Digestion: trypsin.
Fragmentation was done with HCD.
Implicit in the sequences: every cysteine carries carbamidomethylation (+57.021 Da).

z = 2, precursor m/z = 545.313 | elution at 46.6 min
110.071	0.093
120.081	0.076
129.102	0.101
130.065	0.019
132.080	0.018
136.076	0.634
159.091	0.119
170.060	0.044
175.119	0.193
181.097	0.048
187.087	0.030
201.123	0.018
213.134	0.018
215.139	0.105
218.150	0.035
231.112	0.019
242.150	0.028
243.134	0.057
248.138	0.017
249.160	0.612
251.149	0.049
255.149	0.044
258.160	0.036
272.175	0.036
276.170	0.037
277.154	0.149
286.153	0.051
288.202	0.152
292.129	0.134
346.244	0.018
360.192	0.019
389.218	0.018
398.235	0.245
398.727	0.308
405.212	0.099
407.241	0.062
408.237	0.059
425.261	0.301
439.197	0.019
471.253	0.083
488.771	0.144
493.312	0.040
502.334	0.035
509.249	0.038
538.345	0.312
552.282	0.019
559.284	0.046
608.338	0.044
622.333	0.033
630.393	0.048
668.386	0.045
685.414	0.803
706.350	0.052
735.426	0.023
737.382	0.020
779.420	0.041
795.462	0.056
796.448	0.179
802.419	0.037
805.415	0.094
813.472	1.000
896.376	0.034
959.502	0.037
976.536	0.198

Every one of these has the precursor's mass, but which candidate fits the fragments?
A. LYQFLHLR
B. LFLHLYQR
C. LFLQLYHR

A
Totals of matched b and y ions: 13 for A, 3 for B and 3 for C.

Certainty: very strong, 99%
Assignments: 175.119 [y1], 288.202 [y2], 425.261 [y3], 538.345 [y4], 685.414 [y5], 813.472 [y6], 407.241 [y6^2], 976.536 [y7], 488.771 [y7^2], 277.154 [b2], 405.212 [b3], 552.282 [b4], 802.419 [b6], 408.237 [y3-NH3], 668.386 [y5-NH3], 796.448 [y6-NH3], 398.727 [y6-NH3^2], 959.502 [y7-NH3], 249.160 [a2], 251.149 [int LH], 292.129 [int YQ], 389.218 [int QFL], 439.197 [int YQF], 110.071 [H immonium], 120.081 [F immonium], 136.076 [Y immonium]